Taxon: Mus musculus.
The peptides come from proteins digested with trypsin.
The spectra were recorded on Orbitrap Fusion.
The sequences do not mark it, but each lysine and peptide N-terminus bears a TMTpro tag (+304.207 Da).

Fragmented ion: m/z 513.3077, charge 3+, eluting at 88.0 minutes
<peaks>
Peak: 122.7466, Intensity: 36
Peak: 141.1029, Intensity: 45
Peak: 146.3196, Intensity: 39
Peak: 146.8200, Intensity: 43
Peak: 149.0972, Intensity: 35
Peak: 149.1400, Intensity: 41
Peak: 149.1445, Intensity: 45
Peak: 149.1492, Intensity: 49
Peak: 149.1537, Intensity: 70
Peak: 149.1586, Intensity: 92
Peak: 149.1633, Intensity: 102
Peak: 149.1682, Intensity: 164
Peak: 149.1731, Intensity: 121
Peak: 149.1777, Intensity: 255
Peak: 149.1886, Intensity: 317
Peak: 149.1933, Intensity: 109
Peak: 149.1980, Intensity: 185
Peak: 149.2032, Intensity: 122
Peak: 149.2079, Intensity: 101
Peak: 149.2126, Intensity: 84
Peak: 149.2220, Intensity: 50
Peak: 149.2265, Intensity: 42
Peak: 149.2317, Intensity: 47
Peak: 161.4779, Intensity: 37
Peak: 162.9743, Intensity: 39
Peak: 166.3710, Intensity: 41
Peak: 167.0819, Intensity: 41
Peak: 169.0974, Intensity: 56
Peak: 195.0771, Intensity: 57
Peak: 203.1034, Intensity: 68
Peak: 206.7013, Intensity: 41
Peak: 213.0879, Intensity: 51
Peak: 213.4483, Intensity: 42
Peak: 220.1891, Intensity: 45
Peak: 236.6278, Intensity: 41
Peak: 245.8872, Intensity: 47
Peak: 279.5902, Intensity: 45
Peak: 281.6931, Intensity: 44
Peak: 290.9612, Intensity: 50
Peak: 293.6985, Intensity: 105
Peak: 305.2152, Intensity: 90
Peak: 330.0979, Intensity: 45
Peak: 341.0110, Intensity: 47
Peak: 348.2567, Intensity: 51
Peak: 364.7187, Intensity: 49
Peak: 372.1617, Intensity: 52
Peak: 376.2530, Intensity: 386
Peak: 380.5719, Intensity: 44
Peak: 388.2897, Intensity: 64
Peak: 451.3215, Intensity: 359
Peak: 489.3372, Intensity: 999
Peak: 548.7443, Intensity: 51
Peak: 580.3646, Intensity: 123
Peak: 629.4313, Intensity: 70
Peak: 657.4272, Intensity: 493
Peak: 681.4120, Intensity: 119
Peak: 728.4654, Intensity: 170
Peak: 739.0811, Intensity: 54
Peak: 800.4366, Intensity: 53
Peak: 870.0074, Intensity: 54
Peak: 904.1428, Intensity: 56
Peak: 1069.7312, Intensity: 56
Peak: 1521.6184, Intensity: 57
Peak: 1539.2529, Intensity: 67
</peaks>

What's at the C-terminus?
Lysine, K.

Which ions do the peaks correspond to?
451.3215 -> y1, 580.3646 -> y2, 681.4120 -> y3, 376.2530 -> b1, 489.3372 -> b2, 657.4272 -> b4, 728.4654 -> b5, 348.2567 -> a1, 629.4313 -> a4, 141.1029 -> PA-CO internal, 169.0974 -> PA internal, 305.2152 -> cleaved tag

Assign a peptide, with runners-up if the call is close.
ALPAAETEK, near certain

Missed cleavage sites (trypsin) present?
None present.

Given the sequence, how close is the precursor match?
Theoretical m/z 513.3076; mass error +0.3 ppm.

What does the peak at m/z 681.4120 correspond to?
The ion at m/z 681.4120 is y3, corresponding to the last 3 residues (TEK), charge 1+.